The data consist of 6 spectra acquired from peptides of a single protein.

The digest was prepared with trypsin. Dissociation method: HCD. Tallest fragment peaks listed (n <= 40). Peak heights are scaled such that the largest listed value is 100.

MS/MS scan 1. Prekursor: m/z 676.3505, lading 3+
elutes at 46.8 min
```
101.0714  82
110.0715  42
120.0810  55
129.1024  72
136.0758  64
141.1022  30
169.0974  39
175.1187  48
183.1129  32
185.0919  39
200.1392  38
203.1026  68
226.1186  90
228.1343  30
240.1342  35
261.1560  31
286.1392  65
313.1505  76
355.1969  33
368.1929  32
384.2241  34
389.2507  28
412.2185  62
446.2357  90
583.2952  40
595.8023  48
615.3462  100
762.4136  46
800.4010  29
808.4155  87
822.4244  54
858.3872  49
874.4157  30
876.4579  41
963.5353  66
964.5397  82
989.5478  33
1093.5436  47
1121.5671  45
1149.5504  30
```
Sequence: SPQVPAAQQMLNFPEKNK [0.99]
Fragment annotation: 261.1560 y2, 389.2507 y3, 615.3462 y5, 762.4136 y6, 876.4579 y7, 989.5478 y8, 808.4155 y14^2+, 185.0919 b2, 313.1505 b3, 412.2185 b4, 129.1024 y1-H2O, 384.2241 a4, 240.1342 int PAA, 355.1969 int PEK, 368.1929 int PAAQ, 101.0714 imm Q, 120.0810 imm F
Likely also present: LGDVGM[Oxidation]AELC[Carbamidomethyl]PGLLHPSSR [z=3] - 175.1187 y1, 286.1392 b3, 446.2357 y4, 583.2952 y5, 963.5353 y9

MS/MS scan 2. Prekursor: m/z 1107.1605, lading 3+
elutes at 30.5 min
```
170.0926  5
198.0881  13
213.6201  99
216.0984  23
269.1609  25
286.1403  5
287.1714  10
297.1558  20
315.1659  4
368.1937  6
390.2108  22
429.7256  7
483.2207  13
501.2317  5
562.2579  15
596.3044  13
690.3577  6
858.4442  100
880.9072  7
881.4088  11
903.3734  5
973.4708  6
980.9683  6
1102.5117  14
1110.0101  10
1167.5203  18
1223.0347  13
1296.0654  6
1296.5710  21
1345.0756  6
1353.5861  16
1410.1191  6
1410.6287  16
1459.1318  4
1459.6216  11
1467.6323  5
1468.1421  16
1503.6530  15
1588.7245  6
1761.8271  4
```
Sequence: GGTVADLDEQDEETVTAGGKEDEDPAKGDQSR [0.99]
Fragment annotation: 390.2108 y3, 562.2579 y5, 690.3577 y6, 858.4442 y8, 429.7256 y8^2+, 973.4708 y9, 1102.5117 y10, 1588.7245 y15, 880.9072 y17^2+, 980.9683 y19^2+, 1110.0101 y21^2+, 1167.5203 y22^2+, 1296.0654 y24^2+, 1353.5861 y25^2+, 1410.1191 y26^2+, 1467.6323 y27^2+, 216.0984 b3, 315.1659 b4, 501.2317 b6, 1223.0347 y23-NH3^2+, 1345.0756 y25-NH3^2+, 1459.1318 y27-NH3^2+, 198.0881 b3-H2O, 297.1558 b4-H2O, 368.1937 b5-H2O, 483.2207 b6-H2O, 596.3044 b7-H2O, 287.1714 a4, 286.1403 int VAD, 881.4088 y17^2+ isotope, 1410.6287 y26^2+ isotope, 1459.6216 y27-NH3^2+ isotope, 1468.1421 y27^2+ isotope

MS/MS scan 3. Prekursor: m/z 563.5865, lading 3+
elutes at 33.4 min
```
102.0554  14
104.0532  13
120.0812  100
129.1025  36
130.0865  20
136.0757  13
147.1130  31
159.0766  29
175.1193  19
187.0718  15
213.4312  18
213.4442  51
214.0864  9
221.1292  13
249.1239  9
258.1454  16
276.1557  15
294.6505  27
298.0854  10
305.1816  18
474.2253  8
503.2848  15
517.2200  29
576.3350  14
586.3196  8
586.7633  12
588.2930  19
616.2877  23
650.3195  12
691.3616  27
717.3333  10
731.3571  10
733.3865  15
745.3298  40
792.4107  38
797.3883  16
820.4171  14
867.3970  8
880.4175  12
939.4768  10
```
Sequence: MDRNVEM[Oxidation]FM[Oxidation]NIEK [0.99]
Fragment annotation: 147.1130 y1, 276.1557 y2, 503.2848 y4, 650.3195 y5, 797.3883 y6, 517.2200 b4, 616.2877 b5, 745.3298 b6, 129.1025 y1-H2O, 130.0865 y1-NH3, 258.1454 y2-H2O, 586.3196 y5-CH4SO, 733.3865 y6-CH4SO, 588.2930 a5, 717.3333 a6, 102.0554 imm E, 104.0532 imm M, 120.0812 imm F

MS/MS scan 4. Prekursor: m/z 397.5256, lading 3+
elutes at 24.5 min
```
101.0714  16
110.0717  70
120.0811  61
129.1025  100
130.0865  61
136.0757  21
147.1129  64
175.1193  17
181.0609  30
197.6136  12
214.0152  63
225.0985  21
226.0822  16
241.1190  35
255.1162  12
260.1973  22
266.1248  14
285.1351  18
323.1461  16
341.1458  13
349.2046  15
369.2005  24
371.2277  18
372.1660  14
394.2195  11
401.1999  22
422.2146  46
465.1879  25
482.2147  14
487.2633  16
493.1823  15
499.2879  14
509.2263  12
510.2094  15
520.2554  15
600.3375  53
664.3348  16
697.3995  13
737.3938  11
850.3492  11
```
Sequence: QNFHM[Oxidation]EQLK [0.99]
Fragment annotation: 147.1129 y1, 260.1973 y2, 664.3348 y5, 401.1999 y6^2+, 129.1025 y1-H2O, 130.0865 y1-NH3, 371.2277 y3-NH3, 499.2879 y4-H2O, 600.3375 y5-CH4SO, 737.3938 y6-CH4SO, 369.2005 y6-CH4SO^2+, 225.0985 b2-H2O, 226.0822 b2-NH3, 372.1660 b3-H2O, 509.2263 b4-H2O, 510.2094 b4-NH3, 255.1162 b4-H2O^2+, 101.0714 a1, 285.1351 int FH, 110.0717 imm H, 120.0811 imm F

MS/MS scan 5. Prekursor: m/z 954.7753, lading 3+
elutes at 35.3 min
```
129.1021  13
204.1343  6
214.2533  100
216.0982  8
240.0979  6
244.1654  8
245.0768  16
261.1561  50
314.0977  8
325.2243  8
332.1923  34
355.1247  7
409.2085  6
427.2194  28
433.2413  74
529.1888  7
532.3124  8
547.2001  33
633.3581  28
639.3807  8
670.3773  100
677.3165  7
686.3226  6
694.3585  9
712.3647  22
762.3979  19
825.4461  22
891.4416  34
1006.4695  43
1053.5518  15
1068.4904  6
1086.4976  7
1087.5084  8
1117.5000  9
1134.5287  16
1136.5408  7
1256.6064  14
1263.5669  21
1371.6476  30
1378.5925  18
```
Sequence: DSENTPVKGGTVADLDEQDEETVTAGGK [0.98]
Fragment annotation: 204.1343 y2, 261.1561 y3, 332.1923 y4, 433.2413 y5, 532.3124 y6, 633.3581 y7, 762.3979 y8, 891.4416 y9, 1006.4695 y10, 1134.5287 y11, 1263.5669 y12, 1378.5925 y13, 547.2001 b5, 1086.4976 b11, 1256.6064 b13, 1371.6476 b14, 686.3226 b14^2+, 129.1021 y1-H2O, 1117.5000 y11-NH3, 314.0977 b3-H2O, 529.1888 b5-H2O, 1068.4904 b11-H2O, 677.3165 b14-H2O^2+, 216.0982 int NT, 245.0768 int DE, 325.2243 int PVK, 1087.5084 b11 isotope

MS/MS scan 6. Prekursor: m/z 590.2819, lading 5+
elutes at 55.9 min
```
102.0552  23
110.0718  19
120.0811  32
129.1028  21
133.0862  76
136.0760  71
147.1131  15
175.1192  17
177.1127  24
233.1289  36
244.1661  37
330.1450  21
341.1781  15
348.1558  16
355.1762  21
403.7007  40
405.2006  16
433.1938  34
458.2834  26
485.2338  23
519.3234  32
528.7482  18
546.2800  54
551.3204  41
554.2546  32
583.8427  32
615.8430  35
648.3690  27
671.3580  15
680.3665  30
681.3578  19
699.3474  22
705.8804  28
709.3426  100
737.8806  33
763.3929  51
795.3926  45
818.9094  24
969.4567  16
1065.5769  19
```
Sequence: ASHHIYPYSSSQDDEEWLRPVM[Oxidation]RK [0.99]
Fragment annotation: 147.1131 y1, 458.2834 y7^2+, 551.3204 y8^2+, 615.8430 y9^2+, 680.3665 y10^2+, 737.8806 y11^2+, 795.3926 y12^2+, 433.1938 b4, 546.2800 b5, 709.3426 b6, 355.1762 b6^2+, 403.7007 b7^2+, 969.4567 b8, 485.2338 b8^2+, 528.7482 b9^2+, 129.1028 y1-H2O, 519.3234 y8-CH4SO^2+, 583.8427 y9-CH4SO^2+, 648.3690 y10-CH4SO^2+, 671.3580 y10-H2O^2+, 705.8804 y11-CH4SO^2+, 763.3929 y12-CH4SO^2+, 405.2006 a4, 330.1450 int PYS-H2O, 348.1558 int PYS, 102.0552 imm E, 110.0718 imm H, 136.0760 imm Y

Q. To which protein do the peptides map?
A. SWI/SNF complex subunit SMARCC1 (SMARCC1, Q92922, Homo sapiens).

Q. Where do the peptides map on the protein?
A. MDRNVEMFMNIEK (145-157), ASHHIYPYSSSQDDEEWLRPVMRK (202-225), DSENTPVKGGTVADLDEQDEETVTAGGK (394-421), GGTVADLDEQDEETVTAGGKEDEDPAKGDQSR (402-433), SPQVPAAQQMLNFPEKNK (573-590), QNFHMEQLK (940-948).

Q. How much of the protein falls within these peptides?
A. They cover 104 of 1105 residues (9%).